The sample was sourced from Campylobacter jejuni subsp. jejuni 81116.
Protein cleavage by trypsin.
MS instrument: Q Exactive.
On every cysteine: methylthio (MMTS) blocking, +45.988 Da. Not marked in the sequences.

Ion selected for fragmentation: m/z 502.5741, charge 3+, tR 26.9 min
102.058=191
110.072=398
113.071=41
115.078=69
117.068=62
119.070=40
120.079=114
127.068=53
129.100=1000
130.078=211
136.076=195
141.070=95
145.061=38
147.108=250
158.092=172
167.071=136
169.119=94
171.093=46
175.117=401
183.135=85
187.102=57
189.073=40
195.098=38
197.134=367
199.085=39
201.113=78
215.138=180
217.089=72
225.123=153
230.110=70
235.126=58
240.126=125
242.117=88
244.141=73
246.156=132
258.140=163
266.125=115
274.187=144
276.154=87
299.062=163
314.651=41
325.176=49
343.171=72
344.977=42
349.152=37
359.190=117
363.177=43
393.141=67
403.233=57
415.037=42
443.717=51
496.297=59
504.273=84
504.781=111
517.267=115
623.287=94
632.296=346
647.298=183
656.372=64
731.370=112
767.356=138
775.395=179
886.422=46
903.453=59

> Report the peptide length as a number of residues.
13 amino acid residues.

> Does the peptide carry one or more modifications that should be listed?
None to report.

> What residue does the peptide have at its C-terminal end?
Residue: arginine (R).

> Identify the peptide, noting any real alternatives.
ELGSDTQKEDEVR
Match probability: 99%

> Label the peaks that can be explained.
y1-NH3 158.092
y1 175.117
a2 215.138
b2-H2O 225.123
y2 274.187
y3 403.233
y7-NH3++ 443.717
y11-H2O++ 623.287
y11++ 632.296
y5 647.298
y6 775.395
y7-NH3 886.422
y7 903.453

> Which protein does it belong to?
Lon protease (lon, O69300), residues 239 to 251.

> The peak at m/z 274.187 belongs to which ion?
m/z: 274.187 | Ion: y2 | Description: the last 2 residues (VR), charge 1+

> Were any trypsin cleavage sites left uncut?
Cleavage was missed after K8, for a total of 1.